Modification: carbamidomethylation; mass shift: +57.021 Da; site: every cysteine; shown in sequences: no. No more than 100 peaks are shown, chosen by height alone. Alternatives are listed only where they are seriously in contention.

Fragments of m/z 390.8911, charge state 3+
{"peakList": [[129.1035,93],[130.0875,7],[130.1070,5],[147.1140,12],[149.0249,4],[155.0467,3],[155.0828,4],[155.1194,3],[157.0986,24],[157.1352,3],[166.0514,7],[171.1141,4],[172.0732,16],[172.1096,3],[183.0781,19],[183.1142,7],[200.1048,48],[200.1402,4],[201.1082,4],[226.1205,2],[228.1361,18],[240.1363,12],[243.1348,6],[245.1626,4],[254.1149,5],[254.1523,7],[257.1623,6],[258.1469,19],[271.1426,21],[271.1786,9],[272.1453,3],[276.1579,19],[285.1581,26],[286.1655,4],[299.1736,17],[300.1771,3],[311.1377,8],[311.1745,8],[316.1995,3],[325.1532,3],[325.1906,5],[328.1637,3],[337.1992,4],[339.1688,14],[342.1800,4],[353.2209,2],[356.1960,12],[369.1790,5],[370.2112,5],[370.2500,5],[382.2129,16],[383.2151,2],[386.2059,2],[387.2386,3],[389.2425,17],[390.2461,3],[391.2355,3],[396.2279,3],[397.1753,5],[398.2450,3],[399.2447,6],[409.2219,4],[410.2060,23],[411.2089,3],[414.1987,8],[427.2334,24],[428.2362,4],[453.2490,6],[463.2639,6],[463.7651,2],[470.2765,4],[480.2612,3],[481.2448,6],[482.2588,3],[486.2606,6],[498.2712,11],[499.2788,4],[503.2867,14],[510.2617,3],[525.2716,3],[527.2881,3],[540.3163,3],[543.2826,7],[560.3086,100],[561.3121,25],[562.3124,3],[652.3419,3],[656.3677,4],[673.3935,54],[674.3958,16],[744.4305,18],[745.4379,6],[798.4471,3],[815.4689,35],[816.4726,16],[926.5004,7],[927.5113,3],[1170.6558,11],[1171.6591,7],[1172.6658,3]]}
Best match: GVAQAALGNLEK
Confidence in the match: firm
Mods: none
Calculated monoisotopic mass: 1169.6404 Da
Error: +9.4 ppm
Intensity explained: 81%
Bond coverage: 10 of 11
From protein: FK506-binding protein-like (FKBPL, Q9UIM3)
Protein positions: 293-304
Precursor neutral mass: 1169.651 Da
Labelled peaks: 129.1035 a2+ | 130.0875 y1-NH3+ | 130.1070 a2+ iso1 | 147.1140 y1+ | 157.0986 b2+ | 171.1141 VA internal | 172.0732 GN internal | 172.1096 AQ-CO internal | 200.1048 AQ internal | 200.1402 a3+ | 201.1082 AQ internal iso1 | 228.1361 b3+ | 243.1348 LE internal | 258.1469 y2-H2O+ | 271.1426 AQA internal | 272.1453 AQA internal iso1 | 276.1579 y2+ | 285.1581 LGN internal | 299.1736 VAQ internal | 300.1771 VAQ internal iso1 | 337.1992 y6++ | 339.1688 b4-NH3+ | 342.1800 AQAA internal | 356.1960 b4+ | 370.2112 VAQA internal | 389.2425 y3+ | 390.2461 y3+ iso1 | 398.2450 LGNL internal | 409.2219 b5-H2O+ | 410.2060 b5-NH3+ | 411.2089 b5-NH3+ iso1 | 414.1987 GNLE internal | 427.2334 b5+ | 428.2362 b5+ iso1 | 463.2639 y9-H2O++ | 463.7651 y9-H2O++ iso1 | 470.2765 a6+ | 480.2612 b6-H2O+ | 481.2448 b6-NH3+ | 486.2606 y4-NH3+ | 498.2712 b6+ | 499.2788 b6+ iso1 | 503.2867 y4+ | 543.2826 y5-NH3+ | 560.3086 y5+ | 561.3121 y5+ iso1 | 562.3124 y5+ iso2 | 656.3677 y6-NH3+ | 673.3935 y6+ | 674.3958 y6+ iso1 | 744.4305 y7+ | 745.4379 y7+ iso1 | 798.4471 y8-NH3+ | 815.4689 y8+ | 816.4726 y8+ iso1 | 926.5004 y9-NH3+ | 927.5113 y9-NH3+ iso1 | 1170.6558 p+ | 1171.6591 p+ iso1 | 1172.6658 p+ iso2

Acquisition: The material is from Homo sapiens. The peptides result from digestion with trypsin. Fragmentation was done with HCD.